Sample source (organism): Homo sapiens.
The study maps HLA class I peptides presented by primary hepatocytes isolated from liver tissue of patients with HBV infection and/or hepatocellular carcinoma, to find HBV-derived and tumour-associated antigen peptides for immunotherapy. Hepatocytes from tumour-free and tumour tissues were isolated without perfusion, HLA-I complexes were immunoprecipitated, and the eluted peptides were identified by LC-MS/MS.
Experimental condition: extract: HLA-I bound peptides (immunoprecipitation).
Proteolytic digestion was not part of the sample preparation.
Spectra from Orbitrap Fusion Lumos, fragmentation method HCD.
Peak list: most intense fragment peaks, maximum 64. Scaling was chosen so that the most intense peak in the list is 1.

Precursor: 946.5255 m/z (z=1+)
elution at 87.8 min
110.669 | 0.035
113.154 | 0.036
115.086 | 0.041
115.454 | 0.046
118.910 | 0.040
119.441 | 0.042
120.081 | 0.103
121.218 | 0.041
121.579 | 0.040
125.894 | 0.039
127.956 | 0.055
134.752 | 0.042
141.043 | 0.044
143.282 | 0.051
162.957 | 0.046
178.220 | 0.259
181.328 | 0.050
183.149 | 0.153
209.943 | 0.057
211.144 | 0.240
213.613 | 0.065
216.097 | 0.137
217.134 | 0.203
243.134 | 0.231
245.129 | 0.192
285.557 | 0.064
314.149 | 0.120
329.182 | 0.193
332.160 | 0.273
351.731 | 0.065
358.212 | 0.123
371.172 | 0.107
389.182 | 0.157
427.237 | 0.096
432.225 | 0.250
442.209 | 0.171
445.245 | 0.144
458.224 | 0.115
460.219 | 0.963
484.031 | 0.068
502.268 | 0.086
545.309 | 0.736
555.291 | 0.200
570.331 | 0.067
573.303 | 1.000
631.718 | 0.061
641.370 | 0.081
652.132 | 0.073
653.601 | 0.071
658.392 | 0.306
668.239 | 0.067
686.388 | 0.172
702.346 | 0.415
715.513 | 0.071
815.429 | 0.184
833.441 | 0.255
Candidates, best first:
  IPFSGALEL (fair, 70%)
  PLFSQLEI (speculative, 30%)
More than one sequence is compatible with the scan.
Observed mass: 945.518 Da
Fragment matches, taking the likeliest candidate:
| m/z | ion |
|---|---|
| 833.441 | y8 |
| 211.144 | b2 |
| 358.212 | b3 |
| 445.245 | b4 |
| 502.268 | b5 |
| 573.303 | b6 |
| 686.388 | b7 |
| 815.429 | b8 |
| 243.134 | y2-H2O |
| 427.237 | b4-H2O |
| 555.291 | b6-H2O |
| 183.149 | a2 |
| 545.309 | a6 |
| 658.392 | a7 |
| 216.097 | int(SGA) |
| 314.149 | int(PFS-H2O) |
| 329.182 | int(SGAL) |
| 332.160 | int(PFS) |
| 389.182 | int(PFSG) |
| 460.219 | int(PFSGA) |
| 120.081 | imm F |